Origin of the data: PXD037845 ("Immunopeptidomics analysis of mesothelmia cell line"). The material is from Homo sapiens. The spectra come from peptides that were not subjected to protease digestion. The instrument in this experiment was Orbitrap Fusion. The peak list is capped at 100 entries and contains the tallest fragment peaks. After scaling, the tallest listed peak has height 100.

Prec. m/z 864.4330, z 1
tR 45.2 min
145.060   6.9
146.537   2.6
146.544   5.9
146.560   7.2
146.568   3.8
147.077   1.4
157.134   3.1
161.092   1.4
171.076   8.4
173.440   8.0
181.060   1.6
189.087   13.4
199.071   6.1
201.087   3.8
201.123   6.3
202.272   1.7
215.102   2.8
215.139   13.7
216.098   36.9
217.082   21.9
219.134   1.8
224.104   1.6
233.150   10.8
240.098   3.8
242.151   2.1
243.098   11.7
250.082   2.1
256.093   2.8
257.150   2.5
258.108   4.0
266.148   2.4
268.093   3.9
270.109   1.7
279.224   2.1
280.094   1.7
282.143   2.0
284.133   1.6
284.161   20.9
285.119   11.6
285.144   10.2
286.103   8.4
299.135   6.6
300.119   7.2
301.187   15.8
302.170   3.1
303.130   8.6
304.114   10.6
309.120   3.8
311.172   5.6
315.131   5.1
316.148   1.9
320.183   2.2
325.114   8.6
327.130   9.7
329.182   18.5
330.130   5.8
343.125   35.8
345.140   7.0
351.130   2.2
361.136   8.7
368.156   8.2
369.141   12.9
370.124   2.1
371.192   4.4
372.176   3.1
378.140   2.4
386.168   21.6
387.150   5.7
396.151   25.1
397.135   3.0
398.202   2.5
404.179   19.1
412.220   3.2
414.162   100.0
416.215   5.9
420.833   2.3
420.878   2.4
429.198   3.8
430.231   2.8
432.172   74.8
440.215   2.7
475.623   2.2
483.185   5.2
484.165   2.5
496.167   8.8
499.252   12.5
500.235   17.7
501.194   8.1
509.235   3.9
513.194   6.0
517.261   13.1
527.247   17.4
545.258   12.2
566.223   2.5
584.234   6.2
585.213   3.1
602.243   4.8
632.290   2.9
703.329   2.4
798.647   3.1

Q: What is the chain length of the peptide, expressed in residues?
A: 9 residues.

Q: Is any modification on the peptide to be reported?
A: Modifications to report: none.

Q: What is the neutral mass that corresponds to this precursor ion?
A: (m/z − 1.00728) × 1 = 863.426 Da.

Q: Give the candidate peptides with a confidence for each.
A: SESGAISTI - very strong, 99%

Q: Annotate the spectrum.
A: 414.162 [b5-H2O] | 432.172 [b5] | 216.098 [int SGA] | 343.125 [b4-H2O] | 217.082 [b2] | 404.179 [a5] | 329.182 [int SGAI] | 527.247 [b6-H2O] | 215.139 [y2-H2O] | 189.087 [a2] | 517.261 [a6] | 545.258 [b6] | 233.150 [y2] | 304.114 [b3] | 361.136 [b4] | 345.140 [int ESGA] | 302.170 [y3-H2O] | 632.290 [b7] | 320.183 [y3] | 242.151 [int GAI]